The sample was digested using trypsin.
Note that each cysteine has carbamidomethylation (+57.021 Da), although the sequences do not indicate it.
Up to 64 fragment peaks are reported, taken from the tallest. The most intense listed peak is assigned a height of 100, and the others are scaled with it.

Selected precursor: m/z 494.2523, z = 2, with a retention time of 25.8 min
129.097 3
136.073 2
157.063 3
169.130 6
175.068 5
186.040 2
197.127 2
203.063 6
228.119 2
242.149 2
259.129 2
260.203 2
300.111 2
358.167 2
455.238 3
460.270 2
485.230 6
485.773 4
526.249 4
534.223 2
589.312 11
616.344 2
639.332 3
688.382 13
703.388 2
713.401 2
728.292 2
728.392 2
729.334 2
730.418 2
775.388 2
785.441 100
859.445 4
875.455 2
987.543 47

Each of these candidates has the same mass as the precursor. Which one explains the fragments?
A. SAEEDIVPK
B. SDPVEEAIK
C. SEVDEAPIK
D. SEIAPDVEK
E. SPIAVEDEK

Option: B; peptide: SDPVEEAIK.

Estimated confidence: 99%
Assigned peaks: 785.441 -> y7 | 688.382 -> y6 | 589.312 -> y5 | 169.130 -> PV-CO internal | 203.063 -> b2 | 175.068 -> a2 | 460.270 -> y4 | 197.127 -> PV internal | 300.111 -> b3 | 728.292 -> b7